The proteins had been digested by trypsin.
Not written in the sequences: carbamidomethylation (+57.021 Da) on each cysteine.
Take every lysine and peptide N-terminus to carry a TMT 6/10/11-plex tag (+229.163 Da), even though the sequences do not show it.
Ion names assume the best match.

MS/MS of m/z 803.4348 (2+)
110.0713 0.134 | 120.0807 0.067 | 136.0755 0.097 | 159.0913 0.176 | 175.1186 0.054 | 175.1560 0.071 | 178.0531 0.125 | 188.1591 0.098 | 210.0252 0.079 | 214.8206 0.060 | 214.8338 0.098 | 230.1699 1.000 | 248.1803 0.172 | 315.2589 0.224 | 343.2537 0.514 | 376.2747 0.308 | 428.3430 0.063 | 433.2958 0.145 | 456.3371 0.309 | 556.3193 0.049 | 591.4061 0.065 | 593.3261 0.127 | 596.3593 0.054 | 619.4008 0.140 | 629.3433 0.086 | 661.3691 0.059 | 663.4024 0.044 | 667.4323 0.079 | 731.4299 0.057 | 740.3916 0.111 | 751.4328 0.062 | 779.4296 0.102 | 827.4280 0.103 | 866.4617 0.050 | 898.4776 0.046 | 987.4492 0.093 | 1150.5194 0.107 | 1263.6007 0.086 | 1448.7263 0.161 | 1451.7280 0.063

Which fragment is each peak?
y1 +K = 376.27 | y2 +G = 433.30 | y3 +C = 593.33 | y4 +F = 740.39 | y5 +S = 827.43 | y6 +C = 987.45 | y7 +Y = 1150.52 | y8 +L = 1263.60 | b1 +L = 343.25 | b2 +L = 456.34 | b3 +Y = 619.40 | b4 +C = 779.43 | b5 +S = 866.46 | a1 = 315.26 | a2 = 428.34 | a3 = 591.41 | a4 = 751.43 | imm F = 120.08 | imm Y = 136.08 | cleaved tag = 230.17

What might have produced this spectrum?
  LLYCSFCGK (fairly high, 90%)

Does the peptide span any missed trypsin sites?
Missed cleavages: none.

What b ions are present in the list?
b1, b2, b3, b4 and b5.

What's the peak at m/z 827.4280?
m/z 827.4280 corresponds to y5, i.e. the last 5 residues (SFCGK), charge 1+.